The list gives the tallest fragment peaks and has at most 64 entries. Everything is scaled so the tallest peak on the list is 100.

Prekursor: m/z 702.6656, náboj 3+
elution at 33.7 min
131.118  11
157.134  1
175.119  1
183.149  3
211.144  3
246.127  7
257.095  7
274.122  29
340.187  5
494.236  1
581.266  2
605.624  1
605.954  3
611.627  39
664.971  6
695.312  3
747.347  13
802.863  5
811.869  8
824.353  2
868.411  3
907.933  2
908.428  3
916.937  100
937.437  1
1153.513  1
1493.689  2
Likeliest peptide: LC[Carbamidomethyl]PIEPDKSELENSGFDR [almost certain]
Monoisotopic mass: 2104.9735 Da
Precursor error: +0.7 ppm
Share of listed intensity explained: 91%
Cleavages seen: 12 of 17
Marked peaks:
| m/z | ion |
|---|---|
| 175.119 | y1 |
| 183.149 | internal PI-CO |
| 211.144 | internal PI |
| 246.127 | a2 |
| 274.122 | b2 |
| 340.187 | internal PIE |
| 494.236 | y4 |
| 581.266 | y5 |
| 611.627 | y16+++ |
| 664.971 | y17+++ |
| 695.312 | y6 |
| 747.347 | y13++ |
| 802.863 | y14-H2O++ |
| 811.869 | y14++ |
| 824.353 | y7 |
| 868.411 | y15++ |
| 907.933 | y16-H2O++ |
| 908.428 | y16-NH3++ |
| 916.937 | y16++ |
| 937.437 | y8 |
| 1153.513 | y10 |
| 1493.689 | y13 |

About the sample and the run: MS2 fragmentation method: HCD. Origin: chemical peptide synthesis.